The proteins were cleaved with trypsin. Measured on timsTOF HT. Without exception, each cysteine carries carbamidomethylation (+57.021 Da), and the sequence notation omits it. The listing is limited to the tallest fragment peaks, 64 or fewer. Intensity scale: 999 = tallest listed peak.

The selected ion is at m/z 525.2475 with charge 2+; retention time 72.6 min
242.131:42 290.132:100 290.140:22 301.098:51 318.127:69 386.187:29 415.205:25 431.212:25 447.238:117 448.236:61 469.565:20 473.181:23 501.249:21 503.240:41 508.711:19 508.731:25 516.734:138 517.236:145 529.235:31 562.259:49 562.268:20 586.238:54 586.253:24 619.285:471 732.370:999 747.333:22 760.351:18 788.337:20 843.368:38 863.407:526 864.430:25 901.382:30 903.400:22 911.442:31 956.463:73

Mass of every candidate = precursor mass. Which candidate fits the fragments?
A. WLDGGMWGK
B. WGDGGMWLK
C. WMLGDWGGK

Option C. b and y ions matched in the spectrum: 3 for A, 2 for B and 7 for C.

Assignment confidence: 0.99
Identified fragments: 447.238 [y4+], 562.259 [y5+], 619.285 [y6+], 732.370 [y7+], 863.407 [y8+], 318.127 [b2+], 431.212 [b3+], 290.132 [a2+], 516.734 [parent-NH3++], 517.236 [parent-NH3++ M+1]